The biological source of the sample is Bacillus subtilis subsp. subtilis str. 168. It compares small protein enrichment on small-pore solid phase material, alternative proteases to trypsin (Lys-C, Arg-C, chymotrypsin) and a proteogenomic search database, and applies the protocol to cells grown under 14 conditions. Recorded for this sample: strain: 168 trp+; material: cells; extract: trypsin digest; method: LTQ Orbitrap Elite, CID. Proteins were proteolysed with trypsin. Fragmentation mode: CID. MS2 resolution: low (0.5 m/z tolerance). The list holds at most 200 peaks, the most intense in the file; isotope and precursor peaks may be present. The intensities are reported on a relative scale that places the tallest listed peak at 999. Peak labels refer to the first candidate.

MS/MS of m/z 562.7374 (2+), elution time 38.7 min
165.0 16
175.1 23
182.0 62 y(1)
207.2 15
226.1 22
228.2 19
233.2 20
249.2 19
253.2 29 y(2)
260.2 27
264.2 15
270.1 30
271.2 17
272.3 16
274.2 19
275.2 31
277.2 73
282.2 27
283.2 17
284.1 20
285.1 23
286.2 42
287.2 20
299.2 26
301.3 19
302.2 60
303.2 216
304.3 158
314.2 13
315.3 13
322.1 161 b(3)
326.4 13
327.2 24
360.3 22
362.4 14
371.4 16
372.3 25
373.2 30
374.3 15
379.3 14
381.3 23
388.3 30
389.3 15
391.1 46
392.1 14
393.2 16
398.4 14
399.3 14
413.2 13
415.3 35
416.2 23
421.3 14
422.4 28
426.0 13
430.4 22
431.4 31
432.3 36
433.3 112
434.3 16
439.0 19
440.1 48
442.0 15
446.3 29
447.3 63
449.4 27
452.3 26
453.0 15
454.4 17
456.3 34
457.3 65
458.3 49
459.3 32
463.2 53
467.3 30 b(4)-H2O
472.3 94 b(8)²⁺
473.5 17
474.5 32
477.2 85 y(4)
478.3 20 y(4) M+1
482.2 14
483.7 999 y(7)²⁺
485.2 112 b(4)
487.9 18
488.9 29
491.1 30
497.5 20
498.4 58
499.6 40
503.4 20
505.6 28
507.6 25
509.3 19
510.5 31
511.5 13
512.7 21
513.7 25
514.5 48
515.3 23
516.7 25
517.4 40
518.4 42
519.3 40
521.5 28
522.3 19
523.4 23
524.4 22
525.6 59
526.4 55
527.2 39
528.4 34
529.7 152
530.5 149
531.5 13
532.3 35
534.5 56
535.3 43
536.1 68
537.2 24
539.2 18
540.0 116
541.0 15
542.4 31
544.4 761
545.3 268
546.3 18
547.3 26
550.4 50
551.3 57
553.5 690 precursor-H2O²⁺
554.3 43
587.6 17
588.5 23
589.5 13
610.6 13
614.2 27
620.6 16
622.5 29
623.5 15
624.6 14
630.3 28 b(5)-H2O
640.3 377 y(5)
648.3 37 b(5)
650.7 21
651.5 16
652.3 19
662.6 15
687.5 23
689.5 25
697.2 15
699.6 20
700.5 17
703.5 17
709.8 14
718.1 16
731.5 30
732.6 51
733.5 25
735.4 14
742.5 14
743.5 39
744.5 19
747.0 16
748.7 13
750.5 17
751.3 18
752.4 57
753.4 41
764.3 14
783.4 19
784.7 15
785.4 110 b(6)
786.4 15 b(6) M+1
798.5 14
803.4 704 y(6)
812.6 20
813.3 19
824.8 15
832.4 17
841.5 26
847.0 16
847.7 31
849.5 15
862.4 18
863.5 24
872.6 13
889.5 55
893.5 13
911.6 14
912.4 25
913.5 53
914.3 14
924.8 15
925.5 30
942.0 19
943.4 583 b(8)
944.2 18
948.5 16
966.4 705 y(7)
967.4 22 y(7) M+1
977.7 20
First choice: SAYYYHSAY
Estimated confidence: 99%
Other contenders: -
Molecular formula: C54H65N11O16
Calculated mass: 1123.4611 Da
Precursor mass error: -0.7 ppm
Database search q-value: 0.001
Protein: Regulatory protein RapG (rapG, O32294)
Organism: Bacillus subtilis
Observed mass: 1123.460 Da
Residues the ladder does not order: S1-A2